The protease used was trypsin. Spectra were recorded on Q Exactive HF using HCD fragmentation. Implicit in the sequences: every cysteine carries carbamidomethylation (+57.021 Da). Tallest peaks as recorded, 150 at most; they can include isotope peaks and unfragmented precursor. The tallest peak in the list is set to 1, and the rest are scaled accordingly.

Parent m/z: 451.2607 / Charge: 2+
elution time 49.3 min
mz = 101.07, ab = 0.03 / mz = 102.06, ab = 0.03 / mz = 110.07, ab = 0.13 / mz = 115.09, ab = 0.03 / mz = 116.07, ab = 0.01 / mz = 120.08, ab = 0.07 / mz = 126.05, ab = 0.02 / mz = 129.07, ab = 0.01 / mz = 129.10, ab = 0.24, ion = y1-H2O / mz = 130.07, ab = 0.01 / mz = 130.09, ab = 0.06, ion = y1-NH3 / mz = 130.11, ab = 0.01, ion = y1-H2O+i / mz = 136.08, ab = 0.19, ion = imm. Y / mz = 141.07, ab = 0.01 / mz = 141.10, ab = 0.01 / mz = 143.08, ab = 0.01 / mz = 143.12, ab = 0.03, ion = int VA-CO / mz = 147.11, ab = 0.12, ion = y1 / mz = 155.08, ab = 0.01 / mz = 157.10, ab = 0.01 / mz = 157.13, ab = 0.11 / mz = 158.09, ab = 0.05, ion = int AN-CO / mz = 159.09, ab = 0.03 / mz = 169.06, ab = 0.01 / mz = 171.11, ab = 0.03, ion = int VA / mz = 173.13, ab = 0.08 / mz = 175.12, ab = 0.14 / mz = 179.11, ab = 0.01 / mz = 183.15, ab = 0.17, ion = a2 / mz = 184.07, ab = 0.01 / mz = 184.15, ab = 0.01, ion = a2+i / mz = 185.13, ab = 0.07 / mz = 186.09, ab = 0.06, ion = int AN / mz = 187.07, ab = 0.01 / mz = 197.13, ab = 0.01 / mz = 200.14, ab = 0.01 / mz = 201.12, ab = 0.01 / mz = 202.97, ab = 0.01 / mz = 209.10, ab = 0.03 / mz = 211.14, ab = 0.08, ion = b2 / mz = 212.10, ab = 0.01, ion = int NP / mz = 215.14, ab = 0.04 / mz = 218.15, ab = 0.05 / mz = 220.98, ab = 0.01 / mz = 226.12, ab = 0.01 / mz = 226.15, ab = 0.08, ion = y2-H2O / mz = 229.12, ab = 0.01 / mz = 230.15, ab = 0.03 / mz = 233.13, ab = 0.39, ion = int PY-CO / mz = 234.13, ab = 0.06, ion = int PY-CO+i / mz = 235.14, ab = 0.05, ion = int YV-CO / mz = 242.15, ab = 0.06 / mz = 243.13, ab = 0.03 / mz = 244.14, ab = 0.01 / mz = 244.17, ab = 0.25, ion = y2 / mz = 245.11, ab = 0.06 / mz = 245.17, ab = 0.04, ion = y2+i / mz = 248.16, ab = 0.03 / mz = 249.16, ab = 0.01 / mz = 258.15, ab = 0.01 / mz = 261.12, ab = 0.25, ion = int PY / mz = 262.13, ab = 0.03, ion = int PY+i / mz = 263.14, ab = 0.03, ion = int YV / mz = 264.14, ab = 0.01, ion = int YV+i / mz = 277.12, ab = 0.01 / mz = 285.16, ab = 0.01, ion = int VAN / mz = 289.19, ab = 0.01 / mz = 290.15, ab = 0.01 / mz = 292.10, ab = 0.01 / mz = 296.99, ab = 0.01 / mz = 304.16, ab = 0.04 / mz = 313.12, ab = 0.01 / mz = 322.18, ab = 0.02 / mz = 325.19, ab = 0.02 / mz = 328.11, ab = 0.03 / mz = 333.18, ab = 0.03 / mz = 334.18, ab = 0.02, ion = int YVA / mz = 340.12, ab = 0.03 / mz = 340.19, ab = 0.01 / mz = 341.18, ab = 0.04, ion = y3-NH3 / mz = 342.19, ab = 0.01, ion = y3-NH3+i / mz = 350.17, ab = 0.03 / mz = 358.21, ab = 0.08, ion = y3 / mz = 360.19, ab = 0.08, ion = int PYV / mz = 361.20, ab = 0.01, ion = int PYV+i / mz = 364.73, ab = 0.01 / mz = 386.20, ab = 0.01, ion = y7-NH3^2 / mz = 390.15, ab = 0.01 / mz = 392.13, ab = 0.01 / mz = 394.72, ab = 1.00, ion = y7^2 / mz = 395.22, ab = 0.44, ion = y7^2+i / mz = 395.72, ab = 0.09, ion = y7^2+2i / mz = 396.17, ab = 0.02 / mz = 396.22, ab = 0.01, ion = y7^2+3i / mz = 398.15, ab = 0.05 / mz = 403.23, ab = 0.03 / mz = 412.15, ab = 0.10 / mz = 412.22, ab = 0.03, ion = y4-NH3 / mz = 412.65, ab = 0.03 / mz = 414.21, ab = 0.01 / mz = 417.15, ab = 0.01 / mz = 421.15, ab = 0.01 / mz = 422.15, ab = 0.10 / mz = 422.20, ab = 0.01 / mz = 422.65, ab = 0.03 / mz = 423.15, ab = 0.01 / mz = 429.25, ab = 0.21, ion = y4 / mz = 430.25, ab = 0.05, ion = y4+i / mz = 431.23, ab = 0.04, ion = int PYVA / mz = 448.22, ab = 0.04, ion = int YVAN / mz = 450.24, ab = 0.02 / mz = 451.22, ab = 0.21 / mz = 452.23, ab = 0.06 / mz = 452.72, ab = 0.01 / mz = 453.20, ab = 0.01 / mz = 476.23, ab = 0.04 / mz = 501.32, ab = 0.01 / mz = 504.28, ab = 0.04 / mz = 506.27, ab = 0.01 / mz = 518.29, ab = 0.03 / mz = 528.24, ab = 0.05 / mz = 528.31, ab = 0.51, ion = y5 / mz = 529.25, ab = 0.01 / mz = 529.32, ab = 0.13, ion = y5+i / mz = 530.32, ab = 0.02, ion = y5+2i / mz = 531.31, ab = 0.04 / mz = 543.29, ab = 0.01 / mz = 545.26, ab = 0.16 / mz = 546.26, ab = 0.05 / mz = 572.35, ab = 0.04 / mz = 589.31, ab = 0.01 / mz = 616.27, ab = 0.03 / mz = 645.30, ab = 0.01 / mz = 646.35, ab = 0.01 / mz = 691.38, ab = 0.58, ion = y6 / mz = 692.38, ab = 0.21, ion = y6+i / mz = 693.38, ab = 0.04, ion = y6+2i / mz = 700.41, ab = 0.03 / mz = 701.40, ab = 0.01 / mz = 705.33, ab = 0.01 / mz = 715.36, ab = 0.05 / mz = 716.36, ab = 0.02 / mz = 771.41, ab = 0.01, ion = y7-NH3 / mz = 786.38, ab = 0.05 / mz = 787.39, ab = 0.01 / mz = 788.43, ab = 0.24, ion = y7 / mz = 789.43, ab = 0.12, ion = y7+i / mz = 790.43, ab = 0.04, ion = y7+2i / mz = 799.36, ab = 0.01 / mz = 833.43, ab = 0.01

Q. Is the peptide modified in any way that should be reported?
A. Nope.

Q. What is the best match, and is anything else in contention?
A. IPYVANPK, very strong